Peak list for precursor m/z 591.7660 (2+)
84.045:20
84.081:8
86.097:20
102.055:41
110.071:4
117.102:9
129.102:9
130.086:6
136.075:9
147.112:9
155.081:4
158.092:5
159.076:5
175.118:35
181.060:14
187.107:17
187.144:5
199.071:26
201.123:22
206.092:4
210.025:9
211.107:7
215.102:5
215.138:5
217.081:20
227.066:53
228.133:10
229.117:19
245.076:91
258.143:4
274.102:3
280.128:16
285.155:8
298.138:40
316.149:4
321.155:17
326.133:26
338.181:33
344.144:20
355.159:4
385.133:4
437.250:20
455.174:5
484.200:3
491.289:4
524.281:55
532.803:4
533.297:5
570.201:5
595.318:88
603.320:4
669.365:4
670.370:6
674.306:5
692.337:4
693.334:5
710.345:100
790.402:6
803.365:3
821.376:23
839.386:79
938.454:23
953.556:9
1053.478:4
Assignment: EDVEDASVYR
Confidence: very high
Lower-ranked matches: none
Modifications: none
Bond coverage: 9 of 9
Protein match: Prolyl 3,4-dihydroxylase TPA1 (TPA1, P40032)
Taxon: Saccharomyces cerevisiae
Peak identities: imm E-H2O 84.045 | a1 102.055 | imm Y 136.075 | y1-NH3 158.092 | internal AS 159.076 | y1 175.118 | internal SV 187.107 | internal VE-CO 201.123 | internal VE-H2O 211.107 | internal DV 215.102 | a2 217.081 | b2-H2O 227.066 | internal VE 229.117 | b2 245.076 | internal ASV 258.143 | internal DAS 274.102 | a3 316.149 | y2-NH3 321.155 | b3-H2O 326.133 | y2 338.181 | b3 344.144 | y3 437.250 | b4-H2O 455.174 | y4 524.281 | b5-H2O 570.201 | y5 595.318 | y6-H2O 692.337 | y6 710.345 | y7-H2O 821.376 | y7 839.386 | y8 938.454 | y9 1053.478

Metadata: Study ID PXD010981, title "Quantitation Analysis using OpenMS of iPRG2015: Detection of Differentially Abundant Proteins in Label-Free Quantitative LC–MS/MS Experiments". The sample originates from Saccharomyces cerevisiae. Sample conditions: strain: S288c (ATCC 204508); material: tryptic digest of whole cells with spiked-in protein digests; spike-in mixture: sample 1. The proteins had been digested by trypsin. Mass spectrometer Q Exactive, fragmentation HCD.